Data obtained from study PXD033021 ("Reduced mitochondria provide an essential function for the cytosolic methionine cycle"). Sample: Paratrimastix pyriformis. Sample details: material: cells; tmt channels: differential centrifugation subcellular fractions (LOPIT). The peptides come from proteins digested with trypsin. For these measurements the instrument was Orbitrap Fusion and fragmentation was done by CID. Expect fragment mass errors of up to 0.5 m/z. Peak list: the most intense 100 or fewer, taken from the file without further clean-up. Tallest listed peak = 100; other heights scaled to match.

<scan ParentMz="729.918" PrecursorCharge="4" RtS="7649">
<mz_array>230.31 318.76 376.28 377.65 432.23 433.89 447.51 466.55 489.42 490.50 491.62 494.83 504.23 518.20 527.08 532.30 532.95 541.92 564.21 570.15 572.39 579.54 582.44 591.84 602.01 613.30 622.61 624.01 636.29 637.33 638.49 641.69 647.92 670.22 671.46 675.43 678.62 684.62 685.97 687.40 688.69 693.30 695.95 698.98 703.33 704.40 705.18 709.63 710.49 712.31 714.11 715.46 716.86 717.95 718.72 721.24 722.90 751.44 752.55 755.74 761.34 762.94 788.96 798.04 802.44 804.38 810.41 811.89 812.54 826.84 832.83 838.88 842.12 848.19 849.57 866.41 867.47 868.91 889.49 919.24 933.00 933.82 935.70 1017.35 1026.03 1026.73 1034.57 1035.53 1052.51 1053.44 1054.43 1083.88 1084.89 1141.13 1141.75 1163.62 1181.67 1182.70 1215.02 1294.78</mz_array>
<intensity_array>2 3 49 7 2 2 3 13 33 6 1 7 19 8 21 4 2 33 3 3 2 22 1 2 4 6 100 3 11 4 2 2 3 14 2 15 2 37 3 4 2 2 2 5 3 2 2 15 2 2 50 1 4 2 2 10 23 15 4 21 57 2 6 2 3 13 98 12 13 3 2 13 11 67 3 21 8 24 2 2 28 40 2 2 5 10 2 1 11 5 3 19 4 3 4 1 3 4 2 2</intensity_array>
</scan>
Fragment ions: y3^2 at 318.76 | y1 at 376.28 | y5^2 at 433.89 | y2 at 489.42 | y2 iso1 at 490.50 | b9^3 at 504.23 | y6^2 at 527.08 | b10^3 at 541.92 | b11^3 at 579.54 | b6^2 at 602.01 | b12^3 at 622.61 | y3 at 636.29 | y3 iso1 at 637.33 | y8^2 at 647.92 | b7^2 at 670.22 | b13^3 at 684.62 | b8^2 at 698.98 | b14^3 at 722.90 | y4 at 751.44 | y4 iso1 at 752.55 | b9^2 at 755.74 | y10^2 or b15^3 at 761.34 | b16^3 at 810.41 | b10^2 at 811.89 | b17^3 at 848.19 | y5 at 866.41 | y5 iso1 at 867.47 | b11^2 at 868.91 | b12^2 at 933.00 | b13^2 at 1026.03 | y6-H2O at 1034.57 | y6-H2O iso1 at 1035.53 | y6 at 1052.51 | y6 iso1 at 1053.44 | b14^2 at 1083.88 | b15^2 at 1141.13 | y7 at 1181.67 | y8 at 1294.78
Sequence: (+229.16)-LK(+229.16)YPIEHGIILEWDDM(+15.99)LK(+229.16) (99%)
Modified residues: a TMT 6/10/11-plex tag on the N-terminus, a TMT 6/10/11-plex tag on K2, oxidation on M16 and a TMT 6/10/11-plex tag on K18 | Matched intensity: 70% | Cleavages seen: 12 of 17 | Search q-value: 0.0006 | Protein match: Actin 2 (PAPYR_5869, A0ABQ8UGT6) | Position in protein: 154-171 | Observed mass: 2915.643 Da | Order taken from the database: L1-E6